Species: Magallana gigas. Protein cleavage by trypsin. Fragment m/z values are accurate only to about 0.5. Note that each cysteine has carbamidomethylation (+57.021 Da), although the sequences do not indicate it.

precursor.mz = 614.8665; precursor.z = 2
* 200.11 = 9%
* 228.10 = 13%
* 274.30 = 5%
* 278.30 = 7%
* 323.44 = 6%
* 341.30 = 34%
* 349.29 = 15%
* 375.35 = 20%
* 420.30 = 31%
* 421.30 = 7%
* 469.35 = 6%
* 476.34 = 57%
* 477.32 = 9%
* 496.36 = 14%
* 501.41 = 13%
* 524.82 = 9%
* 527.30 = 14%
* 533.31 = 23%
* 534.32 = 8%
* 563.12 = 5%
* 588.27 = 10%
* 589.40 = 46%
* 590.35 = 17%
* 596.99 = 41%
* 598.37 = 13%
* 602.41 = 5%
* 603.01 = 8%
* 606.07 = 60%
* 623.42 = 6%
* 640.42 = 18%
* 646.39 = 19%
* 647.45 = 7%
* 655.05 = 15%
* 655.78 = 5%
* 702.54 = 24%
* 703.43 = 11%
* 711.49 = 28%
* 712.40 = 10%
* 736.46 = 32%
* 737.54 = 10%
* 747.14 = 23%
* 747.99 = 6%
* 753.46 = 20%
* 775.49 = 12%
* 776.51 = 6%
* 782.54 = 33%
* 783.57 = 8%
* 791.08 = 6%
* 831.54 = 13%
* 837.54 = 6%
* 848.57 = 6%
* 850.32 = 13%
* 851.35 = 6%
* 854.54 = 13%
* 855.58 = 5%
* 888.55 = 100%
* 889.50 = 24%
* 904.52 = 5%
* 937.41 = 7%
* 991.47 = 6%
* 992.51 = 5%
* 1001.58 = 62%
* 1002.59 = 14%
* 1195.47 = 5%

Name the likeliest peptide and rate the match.
NLLGEILTTVR
Assignment confidence: 0.99

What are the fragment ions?
200.11 [a2]; 228.10 [b2]; 274.30 [y2]; 341.30 [b3]; 375.35 [y3]; 476.34 [y4]; 477.32 [y4 M+1]; 501.41 [y9(2+)]; 527.30 [b5]; 589.40 [y5]; 590.35 [y5 M+1]; 606.07 [p-H2O(2+)]; 623.42 [b6-NH3]; 640.42 [b6]; 702.54 [y6]; 703.43 [y6 M+1]; 736.46 [b7-NH3]; 737.54 [b7-NH3 M+1]; 753.46 [b7]; 831.54 [y7]; 837.54 [b8-NH3]; 854.54 [b8]; 855.58 [b8 M+1]; 888.55 [y8]; 889.50 [y8 M+1]; 1001.58 [y9]; 1002.59 [y9 M+1]